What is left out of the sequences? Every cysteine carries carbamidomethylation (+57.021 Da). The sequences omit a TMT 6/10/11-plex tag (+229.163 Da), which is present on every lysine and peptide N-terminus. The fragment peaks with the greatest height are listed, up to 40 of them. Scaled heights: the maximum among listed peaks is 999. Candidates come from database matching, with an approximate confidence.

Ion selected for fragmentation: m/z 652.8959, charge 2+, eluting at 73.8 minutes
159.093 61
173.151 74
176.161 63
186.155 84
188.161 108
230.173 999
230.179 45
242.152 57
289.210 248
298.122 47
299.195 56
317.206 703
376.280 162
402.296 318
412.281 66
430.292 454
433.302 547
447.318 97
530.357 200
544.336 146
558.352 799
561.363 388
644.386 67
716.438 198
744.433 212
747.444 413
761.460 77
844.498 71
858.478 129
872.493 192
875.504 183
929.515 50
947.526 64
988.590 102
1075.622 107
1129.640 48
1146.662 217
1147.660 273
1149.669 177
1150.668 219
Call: SIQWQGK
P(correct): 99%
Calculated monoisotopic mass: 1303.7654 Da; Mass error: +9.1 ppm; Intensity explained: 79%; Protein: Ribonucleoside-diphosphate reductase (Dhaf_0267, B8G0R6); Precursor neutral mass: 1303.777 Da
Explained peaks:
230.173 cleaved tag
558.352 b3
317.206 b1
433.302 y2
430.292 b2
747.444 y4
561.363 y3
402.296 a2
289.210 a1
744.433 b4
530.357 a3
716.438 a4
872.493 b5
875.504 y5
376.280 y1
544.336 y3-NH3
858.478 y5-NH3
988.590 y6
844.498 a5
644.386 p-NH3++
412.281 b2-H2O
159.093 imm. W
242.152 int IQ
929.515 b6

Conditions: Taxonomy: Desulfitobacterium hafniense DCB-2. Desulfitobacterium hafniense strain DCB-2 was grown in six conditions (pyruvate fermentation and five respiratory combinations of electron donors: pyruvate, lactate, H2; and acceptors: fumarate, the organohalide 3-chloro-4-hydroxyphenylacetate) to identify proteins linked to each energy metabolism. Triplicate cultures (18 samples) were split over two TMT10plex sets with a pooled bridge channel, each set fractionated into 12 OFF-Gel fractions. Sample conditions: strain: DCB-2; material: cells; extract: OFF-Gel peptide fraction; fraction: 12. Proteolytic enzyme: trypsin. Acquisition: HCD on Orbitrap Fusion Lumos.